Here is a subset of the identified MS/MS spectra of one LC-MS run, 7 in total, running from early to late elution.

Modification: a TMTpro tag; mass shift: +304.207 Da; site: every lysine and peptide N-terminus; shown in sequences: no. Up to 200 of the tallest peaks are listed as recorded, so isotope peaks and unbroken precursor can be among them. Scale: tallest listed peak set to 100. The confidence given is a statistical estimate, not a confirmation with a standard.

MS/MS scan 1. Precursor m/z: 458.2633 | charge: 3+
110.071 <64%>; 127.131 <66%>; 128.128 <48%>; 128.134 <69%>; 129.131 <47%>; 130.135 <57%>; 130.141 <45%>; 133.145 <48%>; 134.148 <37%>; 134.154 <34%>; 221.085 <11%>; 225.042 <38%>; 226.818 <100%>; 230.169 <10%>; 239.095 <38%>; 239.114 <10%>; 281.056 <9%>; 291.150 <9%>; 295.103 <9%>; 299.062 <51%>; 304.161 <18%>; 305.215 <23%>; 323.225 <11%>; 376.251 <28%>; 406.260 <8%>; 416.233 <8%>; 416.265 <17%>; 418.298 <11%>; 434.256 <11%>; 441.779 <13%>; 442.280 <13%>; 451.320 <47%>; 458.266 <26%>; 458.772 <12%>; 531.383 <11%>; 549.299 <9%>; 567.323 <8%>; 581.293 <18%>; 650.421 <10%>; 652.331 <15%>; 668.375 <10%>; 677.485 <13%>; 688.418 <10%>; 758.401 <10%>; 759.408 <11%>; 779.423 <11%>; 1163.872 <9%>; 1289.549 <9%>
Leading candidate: EM[Oxidation]AAAQK [high]
Precursor error: +0.2 ppm
Explained intensity: 51%
Marked peaks:
ion	m/z
reporter ion	128.134
reporter ion	127.131
reporter ion	130.135
reporter ion	133.145
reporter ion	128.128
y1	451.320
reporter ion	129.131
reporter ion	130.141
reporter ion	134.148
reporter ion	134.154
prec^3+	458.266
cleaved tag	305.215
b2	581.293
b3	652.331
b1	434.256
y3	650.421
a1	406.260

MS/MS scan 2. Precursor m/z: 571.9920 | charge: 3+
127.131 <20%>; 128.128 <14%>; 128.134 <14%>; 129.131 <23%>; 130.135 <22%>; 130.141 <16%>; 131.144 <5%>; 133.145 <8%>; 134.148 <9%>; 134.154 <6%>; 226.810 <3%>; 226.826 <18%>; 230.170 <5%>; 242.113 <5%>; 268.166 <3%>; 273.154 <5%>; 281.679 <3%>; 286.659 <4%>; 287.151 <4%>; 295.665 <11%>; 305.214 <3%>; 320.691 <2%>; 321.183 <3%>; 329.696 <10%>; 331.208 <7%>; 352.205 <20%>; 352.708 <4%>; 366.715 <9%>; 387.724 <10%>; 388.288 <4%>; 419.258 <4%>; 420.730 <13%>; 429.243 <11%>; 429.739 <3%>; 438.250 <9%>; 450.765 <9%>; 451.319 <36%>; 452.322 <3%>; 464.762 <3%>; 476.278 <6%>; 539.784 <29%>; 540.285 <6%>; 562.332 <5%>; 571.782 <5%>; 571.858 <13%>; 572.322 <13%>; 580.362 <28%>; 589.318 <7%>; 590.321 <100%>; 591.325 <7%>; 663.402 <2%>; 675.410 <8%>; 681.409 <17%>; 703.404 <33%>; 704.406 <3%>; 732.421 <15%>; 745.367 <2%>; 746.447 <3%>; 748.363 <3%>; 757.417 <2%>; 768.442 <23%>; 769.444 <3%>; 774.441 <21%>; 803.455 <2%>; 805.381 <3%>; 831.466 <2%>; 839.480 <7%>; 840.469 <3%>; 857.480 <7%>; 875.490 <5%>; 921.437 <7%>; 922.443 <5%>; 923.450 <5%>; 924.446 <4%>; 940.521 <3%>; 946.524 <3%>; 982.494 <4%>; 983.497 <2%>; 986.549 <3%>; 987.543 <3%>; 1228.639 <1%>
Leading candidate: NGNLATASTEK [high]
Precursor error: -0.7 ppm
Explained intensity: 60%
Marked peaks:
ion	m/z
b3	590.321
y1	451.319
b4	703.404
y2	580.362
reporter ion	129.131
y4	768.442
reporter ion	130.135
b5	774.441
reporter ion	127.131
y3	681.409
reporter ion	130.141
reporter ion	128.128
reporter ion	128.134
reporter ion	134.148
a4	675.410
reporter ion	133.145
b3 M+1	591.325
b6-H2O	857.480
y5	839.480
reporter ion	134.154
b2	476.278
reporter ion	131.144
a3	562.332
b6	875.490
b1	419.258
y6	940.521
cleaved tag	305.214
a5	746.447
y4 M+1	769.444
y2-H2O^2+	281.679
b4 M+1	704.406
b7	946.524
y1 M+1	452.322
b5-NH3	757.417
y3-H2O	663.402

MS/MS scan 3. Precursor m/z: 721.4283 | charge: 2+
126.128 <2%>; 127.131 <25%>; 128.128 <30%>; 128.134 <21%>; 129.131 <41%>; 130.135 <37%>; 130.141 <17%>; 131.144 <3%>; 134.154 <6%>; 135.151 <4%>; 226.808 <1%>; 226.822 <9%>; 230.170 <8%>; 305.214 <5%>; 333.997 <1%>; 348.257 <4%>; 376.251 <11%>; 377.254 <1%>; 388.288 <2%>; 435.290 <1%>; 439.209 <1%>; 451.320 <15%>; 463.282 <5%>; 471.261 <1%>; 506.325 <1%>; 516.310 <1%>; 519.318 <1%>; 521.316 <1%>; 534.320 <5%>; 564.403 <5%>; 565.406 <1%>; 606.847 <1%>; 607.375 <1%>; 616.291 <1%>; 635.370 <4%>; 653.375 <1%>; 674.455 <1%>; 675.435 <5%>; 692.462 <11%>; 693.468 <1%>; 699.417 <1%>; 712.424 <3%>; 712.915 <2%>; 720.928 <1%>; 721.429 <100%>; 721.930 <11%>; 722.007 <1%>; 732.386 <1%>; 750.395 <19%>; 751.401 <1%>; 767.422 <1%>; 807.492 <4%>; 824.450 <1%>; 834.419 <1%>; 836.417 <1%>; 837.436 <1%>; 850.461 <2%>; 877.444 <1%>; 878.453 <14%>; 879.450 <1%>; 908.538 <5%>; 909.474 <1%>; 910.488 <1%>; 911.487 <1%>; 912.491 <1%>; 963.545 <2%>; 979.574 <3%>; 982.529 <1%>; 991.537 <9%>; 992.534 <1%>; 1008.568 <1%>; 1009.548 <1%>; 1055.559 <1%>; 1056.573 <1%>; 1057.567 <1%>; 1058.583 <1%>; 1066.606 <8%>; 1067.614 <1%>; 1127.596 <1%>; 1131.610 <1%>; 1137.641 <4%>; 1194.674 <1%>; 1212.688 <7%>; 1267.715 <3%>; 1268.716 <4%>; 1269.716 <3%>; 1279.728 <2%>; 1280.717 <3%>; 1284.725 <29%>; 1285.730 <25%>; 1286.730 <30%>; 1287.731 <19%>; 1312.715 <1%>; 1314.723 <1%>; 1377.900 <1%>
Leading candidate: ASATDQLK [high]
Precursor error: -0.9 ppm
Explained intensity: 72%
Marked peaks:
ion	m/z
prec^2+	721.429
reporter ion	129.131
reporter ion	130.135
reporter ion	128.128
reporter ion	127.131
reporter ion	128.134
b5	750.395
reporter ion	130.141
y1	451.320
b6	878.453
y3	692.462
b1	376.251
prec^2+ M+1	721.930
b7	991.537
y7	1066.606
reporter ion	134.154
y2	564.403
b3	534.320
y5	908.538
y3-NH3	675.435
cleaved tag	305.214
b2	463.282
y4	807.492
a1	348.257
reporter ion	135.151
b4	635.370
prec-H2O^2+	712.424
y6	979.574
reporter ion	131.144
reporter ion	126.128
a7	963.545
a6	850.461
prec-NH3^2+	712.915
a3	506.325
b6 M+1	879.450
b5 M+1	751.401
b5-H2O	732.386
b3-H2O	516.310
b7 M+1	992.534
y3-H2O	674.455
a2	435.290
y3 M+1	693.468
y7 M+1	1067.614
b1 M+1	377.254
a4	607.375
y2 M+1	565.406

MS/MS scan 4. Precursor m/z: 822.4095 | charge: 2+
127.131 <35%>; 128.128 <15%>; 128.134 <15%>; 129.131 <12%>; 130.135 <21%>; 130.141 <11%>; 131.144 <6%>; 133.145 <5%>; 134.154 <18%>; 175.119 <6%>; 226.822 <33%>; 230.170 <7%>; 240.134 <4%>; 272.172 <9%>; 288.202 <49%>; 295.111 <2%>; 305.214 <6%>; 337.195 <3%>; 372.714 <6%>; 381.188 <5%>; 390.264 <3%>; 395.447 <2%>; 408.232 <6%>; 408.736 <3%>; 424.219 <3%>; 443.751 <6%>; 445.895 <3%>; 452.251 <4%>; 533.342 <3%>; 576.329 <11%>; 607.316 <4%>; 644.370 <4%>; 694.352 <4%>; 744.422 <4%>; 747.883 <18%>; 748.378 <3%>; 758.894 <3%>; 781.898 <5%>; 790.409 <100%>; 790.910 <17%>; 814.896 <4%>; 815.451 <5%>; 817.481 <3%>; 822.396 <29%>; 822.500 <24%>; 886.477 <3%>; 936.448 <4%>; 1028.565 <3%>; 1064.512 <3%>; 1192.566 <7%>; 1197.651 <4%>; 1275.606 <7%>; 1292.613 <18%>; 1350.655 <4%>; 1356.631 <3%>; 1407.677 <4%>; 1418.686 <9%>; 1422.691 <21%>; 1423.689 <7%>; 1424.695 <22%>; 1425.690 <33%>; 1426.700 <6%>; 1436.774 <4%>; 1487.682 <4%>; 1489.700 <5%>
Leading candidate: M[Oxidation]QQNQSGFDLR [high]
Precursor error: -0.8 ppm
Explained intensity: 52%
Marked peaks:
ion	m/z
prec-CH4SO^2+	790.409
y2	288.202
reporter ion	127.131
reporter ion	130.135
reporter ion	134.154
b9-CH4SO	1292.613
prec-CH4SO^2+ M+1	790.910
reporter ion	128.134
reporter ion	128.128
reporter ion	129.131
reporter ion	130.141
y10	1192.566
reporter ion	131.144
y1	175.119
cleaved tag	305.214
reporter ion	133.145
b3-CH4SO	644.370
b1	452.251
y6	694.352
y5	607.316
y8	936.448
b9	1356.631
y9	1064.512

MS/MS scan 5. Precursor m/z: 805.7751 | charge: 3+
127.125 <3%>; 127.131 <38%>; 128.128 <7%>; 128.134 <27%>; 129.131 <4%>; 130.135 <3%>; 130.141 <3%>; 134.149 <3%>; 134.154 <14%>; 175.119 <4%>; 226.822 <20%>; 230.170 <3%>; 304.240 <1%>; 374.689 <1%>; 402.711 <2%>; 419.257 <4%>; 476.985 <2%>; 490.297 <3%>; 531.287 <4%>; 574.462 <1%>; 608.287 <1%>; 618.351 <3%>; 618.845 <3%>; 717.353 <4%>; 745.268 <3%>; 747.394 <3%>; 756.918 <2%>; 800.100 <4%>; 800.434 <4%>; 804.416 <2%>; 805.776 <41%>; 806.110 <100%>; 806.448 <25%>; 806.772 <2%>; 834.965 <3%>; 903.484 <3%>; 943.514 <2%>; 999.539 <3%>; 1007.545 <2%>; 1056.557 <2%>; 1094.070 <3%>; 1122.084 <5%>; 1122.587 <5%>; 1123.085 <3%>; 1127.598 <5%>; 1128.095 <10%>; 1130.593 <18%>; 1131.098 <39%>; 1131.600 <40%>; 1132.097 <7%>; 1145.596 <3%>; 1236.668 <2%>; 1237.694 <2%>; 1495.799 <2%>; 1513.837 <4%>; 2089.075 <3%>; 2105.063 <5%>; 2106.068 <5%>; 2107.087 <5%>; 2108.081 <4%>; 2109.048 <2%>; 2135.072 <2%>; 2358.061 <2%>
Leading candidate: NAQEGVYLSKGEQVER [high]
Precursor error: -0.7 ppm
Explained intensity: 58%
Marked peaks:
ion	m/z
prec^3+ M+1	806.110
prec^3+	805.776
reporter ion	127.131
reporter ion	128.134
prec^3+ M+2	806.448
reporter ion	134.154
reporter ion	128.128
prec-NH3^3+ M+1	800.434
b1	419.257
prec-NH3^3+	800.100
y4	531.287
y6	717.353
reporter ion	129.131
y1	175.119
b3	618.351
y8^2+	618.845
b6	903.484
reporter ion	127.125
reporter ion	134.149
reporter ion	130.141
b4	747.394
y12^2+	834.965
b2	490.297
reporter ion	130.135
y10^2+	756.918
y10-NH3	1495.799

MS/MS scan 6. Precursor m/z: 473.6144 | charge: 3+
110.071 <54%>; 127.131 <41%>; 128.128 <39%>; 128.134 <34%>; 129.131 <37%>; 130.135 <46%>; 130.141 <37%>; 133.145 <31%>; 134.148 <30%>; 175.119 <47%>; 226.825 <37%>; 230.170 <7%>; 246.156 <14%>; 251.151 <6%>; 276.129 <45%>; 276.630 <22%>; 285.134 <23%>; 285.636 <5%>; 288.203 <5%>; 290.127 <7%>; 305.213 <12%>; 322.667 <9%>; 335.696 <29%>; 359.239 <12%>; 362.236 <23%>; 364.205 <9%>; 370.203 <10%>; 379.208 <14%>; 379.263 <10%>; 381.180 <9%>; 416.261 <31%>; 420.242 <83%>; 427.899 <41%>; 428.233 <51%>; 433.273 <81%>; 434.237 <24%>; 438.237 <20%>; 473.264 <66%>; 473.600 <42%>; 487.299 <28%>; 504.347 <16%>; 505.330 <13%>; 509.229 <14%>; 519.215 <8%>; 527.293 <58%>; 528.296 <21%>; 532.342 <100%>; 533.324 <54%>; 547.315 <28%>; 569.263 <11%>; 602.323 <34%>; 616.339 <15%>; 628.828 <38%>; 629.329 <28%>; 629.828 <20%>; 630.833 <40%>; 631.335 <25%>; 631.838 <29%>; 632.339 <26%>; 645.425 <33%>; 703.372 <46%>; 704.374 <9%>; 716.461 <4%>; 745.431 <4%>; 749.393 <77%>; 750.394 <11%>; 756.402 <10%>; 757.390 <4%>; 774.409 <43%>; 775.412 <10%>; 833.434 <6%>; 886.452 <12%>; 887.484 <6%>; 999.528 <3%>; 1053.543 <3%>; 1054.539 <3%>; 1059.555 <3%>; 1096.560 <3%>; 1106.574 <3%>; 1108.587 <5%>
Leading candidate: GAVLASEQALR [high]
Precursor error: +0.0 ppm
Explained intensity: 39%
Marked peaks:
ion	m/z
b3	532.342
b2	433.273
y1	175.119
reporter ion	130.135
y6	703.372
y7	774.409
reporter ion	127.131
reporter ion	128.128
reporter ion	130.141
reporter ion	129.131
reporter ion	128.134
b4	645.425
reporter ion	133.145
reporter ion	134.148
y4	487.299
b1	362.236
a3	504.347
y5	616.339
y3	359.239
cleaved tag	305.213
y7-H2O	756.402
y7 M+1	775.412
y6 M+1	704.374
y2	288.203
b5	716.461
y7-NH3	757.390
Probable co-eluting peptide: DIHFEGLQR (3+, m/z 473.60): y3 416.261, b2 533.324, y5 602.323, y6 749.393, y7 886.452

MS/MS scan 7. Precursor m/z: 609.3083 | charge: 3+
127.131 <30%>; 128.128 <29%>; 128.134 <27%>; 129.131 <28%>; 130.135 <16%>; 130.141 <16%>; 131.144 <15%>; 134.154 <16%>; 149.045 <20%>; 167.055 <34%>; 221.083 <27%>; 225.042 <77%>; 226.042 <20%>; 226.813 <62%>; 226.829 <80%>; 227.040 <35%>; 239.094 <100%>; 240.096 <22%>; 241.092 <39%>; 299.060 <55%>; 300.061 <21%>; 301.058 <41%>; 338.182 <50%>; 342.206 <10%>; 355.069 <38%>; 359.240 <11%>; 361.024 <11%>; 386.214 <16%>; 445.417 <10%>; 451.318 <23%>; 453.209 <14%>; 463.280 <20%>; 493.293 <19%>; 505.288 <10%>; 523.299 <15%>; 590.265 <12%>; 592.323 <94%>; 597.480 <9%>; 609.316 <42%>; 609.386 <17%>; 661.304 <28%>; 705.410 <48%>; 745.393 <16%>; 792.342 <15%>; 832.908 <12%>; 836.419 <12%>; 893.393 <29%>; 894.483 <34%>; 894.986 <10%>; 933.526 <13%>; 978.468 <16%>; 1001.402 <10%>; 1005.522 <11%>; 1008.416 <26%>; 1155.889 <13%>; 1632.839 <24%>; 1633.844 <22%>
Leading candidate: SAELLDTMAHDYR [high]
Precursor error: +1.6 ppm
Explained intensity: 33%
Marked peaks:
ion	m/z
b3	592.323
y2	338.182
b4	705.410
reporter ion	127.131
y7	893.393
reporter ion	128.128
y5	661.304
reporter ion	129.131
reporter ion	128.134
y8	1008.416
b2	463.280
reporter ion	130.135
reporter ion	134.154
reporter ion	130.141
y6	792.342
reporter ion	131.144
y3	453.209
b6	933.526
y4	590.265

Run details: Enzymatic digestion was performed using trypsin. Spectrometer: Orbitrap Fusion Lumos.